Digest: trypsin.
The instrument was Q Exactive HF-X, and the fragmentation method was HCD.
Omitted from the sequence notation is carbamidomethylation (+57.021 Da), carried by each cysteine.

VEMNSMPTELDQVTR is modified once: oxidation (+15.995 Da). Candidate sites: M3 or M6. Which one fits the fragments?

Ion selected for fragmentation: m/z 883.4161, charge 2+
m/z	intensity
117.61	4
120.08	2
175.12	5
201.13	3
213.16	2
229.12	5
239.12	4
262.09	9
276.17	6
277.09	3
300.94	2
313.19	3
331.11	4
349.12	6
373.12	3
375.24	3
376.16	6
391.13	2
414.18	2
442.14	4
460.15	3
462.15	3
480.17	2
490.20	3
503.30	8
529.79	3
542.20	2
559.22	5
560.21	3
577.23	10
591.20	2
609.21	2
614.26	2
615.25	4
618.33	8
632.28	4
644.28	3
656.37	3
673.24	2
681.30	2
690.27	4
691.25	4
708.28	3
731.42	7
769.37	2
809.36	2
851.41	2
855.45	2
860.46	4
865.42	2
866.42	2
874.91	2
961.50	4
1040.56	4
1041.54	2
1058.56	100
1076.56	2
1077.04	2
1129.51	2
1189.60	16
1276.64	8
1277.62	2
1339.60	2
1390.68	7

b5+ at 577.23, y10+ at 1189.60 and y11+ at 1276.64 can be explained by M3 but not by M6. Site assignment: M3 (VEM[Oxidation]NSMPTELDQVTR).

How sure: high
Ions assigned: y1+ 175.12, y2+ 276.17, y3+ 375.24, y4+ 503.30, y5+ 618.33, y6+ 731.42, y7+ 860.46, y8+ 961.50, y9+ 1058.56, y9++ 529.79, y10+ 1189.60, y11+ 1276.64, y12+ 1390.68, y13++ 769.37, b2+ 229.12, b3+ 376.16, b4+ 490.20, b5+ 577.23, b6+ 708.28, y9-H2O+ 1040.56, y9-NH3+ 1041.54, b5-H2O+ 559.22, b5-NH3+ 560.21, b6-CH4SO+ 644.28, b6-H2O+ 690.27, b6-NH3+ 691.25, a2+ 201.13, prec-CH4SO++ 851.41, prec-NH3++ 874.91, int(M[Oxidation]N) 262.09, int(EM[Oxidation]) 277.09, int(M[Oxidation]NS-H2O) 331.11, int(M[Oxidation]NS) 349.12, int(EM[Oxidation]N-H2O) 373.12, int(EM[Oxidation]N) 391.13, int(M[Oxidation]NSM) 480.17